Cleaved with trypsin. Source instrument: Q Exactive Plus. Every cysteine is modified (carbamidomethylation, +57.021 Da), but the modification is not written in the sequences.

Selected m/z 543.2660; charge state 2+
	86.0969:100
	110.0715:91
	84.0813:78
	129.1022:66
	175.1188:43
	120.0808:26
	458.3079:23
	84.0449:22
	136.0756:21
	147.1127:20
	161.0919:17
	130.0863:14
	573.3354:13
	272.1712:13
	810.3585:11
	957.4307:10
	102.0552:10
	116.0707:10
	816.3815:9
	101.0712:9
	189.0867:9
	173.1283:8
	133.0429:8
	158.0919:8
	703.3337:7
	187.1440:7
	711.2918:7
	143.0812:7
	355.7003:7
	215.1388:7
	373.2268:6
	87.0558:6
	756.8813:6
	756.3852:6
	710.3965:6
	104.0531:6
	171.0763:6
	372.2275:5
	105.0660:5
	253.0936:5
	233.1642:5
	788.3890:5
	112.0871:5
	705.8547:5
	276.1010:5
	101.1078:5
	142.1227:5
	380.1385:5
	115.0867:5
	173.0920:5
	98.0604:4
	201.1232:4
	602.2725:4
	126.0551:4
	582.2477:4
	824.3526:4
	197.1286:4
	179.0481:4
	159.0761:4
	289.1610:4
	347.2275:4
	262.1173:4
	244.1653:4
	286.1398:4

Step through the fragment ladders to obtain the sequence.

A precursor at m/z 543.2660 with charge 2+ means a neutral mass of 1084.517 Da.

y series (read from the C-terminus; start 19.018, water plus a proton):
y1 175.1188: +156.1010 = R
y? 582.2477: +407.1289 = a gap that this step does not resolve
y? 711.2918: +129.0441 = E
y? 810.3585: +99.0667 = V
y? 957.4307: +147.0722 = F
From the last y ion to the whole peptide (MH+): 128.09 = K

Combined: KFVE(407.1289 Da)R. These steps give only the mass of each gap.

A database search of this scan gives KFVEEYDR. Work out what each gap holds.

EYD weighs 407.133, for the gap of 407.1289.
Calculated mass 1084.519 Da; observed 1084.517 Da.

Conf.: 0.99
Explained peaks: 84.0449 = imm E-H2O, 84.0813 = imm K-NH3, 101.1078 = a1+, 102.0552 = imm E, 112.0871 = imm R-NH3, 120.0808 = imm F, 136.0756 = imm Y, 158.0919 = y1-NH3+, 175.1188 = y1+, 582.2477 = y4+, 711.2918 = y5+, 810.3585 = y6+, 957.4307 = y7+